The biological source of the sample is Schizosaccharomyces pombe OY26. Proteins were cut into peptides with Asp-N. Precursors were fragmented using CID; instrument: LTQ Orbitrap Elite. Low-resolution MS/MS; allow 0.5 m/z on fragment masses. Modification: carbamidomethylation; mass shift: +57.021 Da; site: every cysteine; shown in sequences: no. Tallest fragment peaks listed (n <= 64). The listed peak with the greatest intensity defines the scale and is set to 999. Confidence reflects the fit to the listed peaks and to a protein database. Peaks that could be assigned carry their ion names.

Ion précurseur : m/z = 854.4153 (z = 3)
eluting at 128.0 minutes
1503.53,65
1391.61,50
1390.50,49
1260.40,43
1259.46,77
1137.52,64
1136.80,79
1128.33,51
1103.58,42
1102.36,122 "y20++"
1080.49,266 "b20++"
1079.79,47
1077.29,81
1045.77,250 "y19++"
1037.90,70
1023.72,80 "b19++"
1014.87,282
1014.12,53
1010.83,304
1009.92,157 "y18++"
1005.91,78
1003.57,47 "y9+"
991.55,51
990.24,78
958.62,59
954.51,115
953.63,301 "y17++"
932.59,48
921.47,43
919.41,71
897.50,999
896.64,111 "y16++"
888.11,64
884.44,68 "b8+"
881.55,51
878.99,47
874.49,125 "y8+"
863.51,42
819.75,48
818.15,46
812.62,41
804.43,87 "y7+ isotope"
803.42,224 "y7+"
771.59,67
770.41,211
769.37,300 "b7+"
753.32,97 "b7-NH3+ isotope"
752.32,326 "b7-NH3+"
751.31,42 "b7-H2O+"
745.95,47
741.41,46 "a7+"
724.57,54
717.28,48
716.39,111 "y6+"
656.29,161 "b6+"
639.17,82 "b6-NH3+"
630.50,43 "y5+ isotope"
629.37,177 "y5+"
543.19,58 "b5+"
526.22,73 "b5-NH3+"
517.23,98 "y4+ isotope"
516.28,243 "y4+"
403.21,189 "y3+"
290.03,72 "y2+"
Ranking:
1. DNEIALIDPETSMEEASSILIDR (very strong)
Mods: none
Precursor error: +1.0 ppm
Share of listed intensity explained: 52%
Source protein: Protein sds23/moc1 (sds23, Q09826)
Measured neutral mass: 2560.224 Da
Residues whose order the peaks leave open: D1-E3, P9-E14, D22-R23